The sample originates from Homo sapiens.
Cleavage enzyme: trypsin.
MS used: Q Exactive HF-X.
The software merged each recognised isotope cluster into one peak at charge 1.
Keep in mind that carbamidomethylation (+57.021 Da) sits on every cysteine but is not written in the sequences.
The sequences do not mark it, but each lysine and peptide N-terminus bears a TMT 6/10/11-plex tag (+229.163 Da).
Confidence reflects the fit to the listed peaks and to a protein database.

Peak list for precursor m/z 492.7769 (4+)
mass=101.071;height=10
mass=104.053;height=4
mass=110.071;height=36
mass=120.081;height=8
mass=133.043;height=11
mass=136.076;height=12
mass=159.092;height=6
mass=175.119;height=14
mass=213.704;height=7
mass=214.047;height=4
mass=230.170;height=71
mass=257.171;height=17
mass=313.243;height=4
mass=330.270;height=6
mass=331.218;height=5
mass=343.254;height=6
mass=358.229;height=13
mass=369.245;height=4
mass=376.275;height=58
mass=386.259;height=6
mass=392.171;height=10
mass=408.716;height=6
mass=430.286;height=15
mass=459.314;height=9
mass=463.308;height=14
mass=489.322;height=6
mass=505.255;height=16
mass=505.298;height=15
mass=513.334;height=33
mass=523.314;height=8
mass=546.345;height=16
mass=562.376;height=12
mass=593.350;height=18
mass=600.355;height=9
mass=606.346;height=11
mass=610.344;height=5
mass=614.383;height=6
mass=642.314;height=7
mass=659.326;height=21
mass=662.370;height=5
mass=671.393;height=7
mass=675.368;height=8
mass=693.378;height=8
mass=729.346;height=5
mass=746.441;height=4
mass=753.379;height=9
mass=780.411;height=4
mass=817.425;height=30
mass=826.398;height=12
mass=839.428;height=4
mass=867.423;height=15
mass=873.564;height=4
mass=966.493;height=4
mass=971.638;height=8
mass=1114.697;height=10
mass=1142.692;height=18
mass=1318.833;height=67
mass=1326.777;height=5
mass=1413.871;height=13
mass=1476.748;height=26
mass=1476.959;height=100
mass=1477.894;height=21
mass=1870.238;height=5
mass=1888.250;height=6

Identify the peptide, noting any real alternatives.
1) LEQANKPSHLCGR 99%

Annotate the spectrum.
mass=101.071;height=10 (imm Q)
mass=104.053;height=4 (?)
mass=110.071;height=36 (imm H)
mass=120.081;height=8 (?)
mass=133.043;height=11 (imm C(cam))
mass=136.076;height=12 (?)
mass=159.092;height=6 (?)
mass=175.119;height=14 (y1+)
mass=213.704;height=7 (?)
mass=214.047;height=4 (?)
mass=230.170;height=71 (tag ion)
mass=257.171;height=17 (?)
mass=313.243;height=4 (?)
mass=330.270;height=6 (?)
mass=331.218;height=5 (?)
mass=343.254;height=6 (b1+)
mass=358.229;height=13 (?)
mass=369.245;height=4 (?)
mass=376.275;height=58 (?)
mass=386.259;height=6 (?)
mass=392.171;height=10 (y3+)
mass=408.716;height=6 (?)
mass=430.286;height=15 (?)
mass=459.314;height=9 (?)
mass=463.308;height=14 (?)
mass=489.322;height=6 (?)
mass=505.255;height=16 (y4+)
mass=505.298;height=15 (?)
mass=513.334;height=33 (?)
mass=523.314;height=8 (?)
mass=546.345;height=16 (?)
mass=562.376;height=12 (?)
mass=593.350;height=18 (?)
mass=600.355;height=9 (b3+)
mass=606.346;height=11 (?)
mass=610.344;height=5 (?)
mass=614.383;height=6 (?)
mass=642.314;height=7 (y5+)
mass=659.326;height=21 (?)
mass=662.370;height=5 (?)
mass=671.393;height=7 (b4+)
mass=675.368;height=8 (?)
mass=693.378;height=8 (?)
mass=729.346;height=5 (y6+)
mass=746.441;height=4 (?)
mass=753.379;height=9 (?)
mass=780.411;height=4 (?)
mass=817.425;height=30 (?)
mass=826.398;height=12 (y7+)
mass=839.428;height=4 (?)
mass=867.423;height=15 (?)
mass=873.564;height=4 (?)
mass=966.493;height=4 (?)
mass=971.638;height=8 (?)
mass=1114.697;height=10 (a6+)
mass=1142.692;height=18 (b6+)
mass=1318.833;height=67 (?)
mass=1326.777;height=5 (b8+)
mass=1413.871;height=13 (?)
mass=1476.748;height=26 (?)
mass=1476.959;height=100 (?)
mass=1477.894;height=21 (?)
mass=1870.238;height=5 (?)
mass=1888.250;height=6 (?)

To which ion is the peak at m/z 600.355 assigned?
The ion observed at m/z 600.355 is b3+. It represents the first 3 residues (LEQ), charge 1+.

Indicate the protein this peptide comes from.
E3 ubiquitin-protein ligase UBR2 (UBR2, Q8IWV8), residues 89 to 101.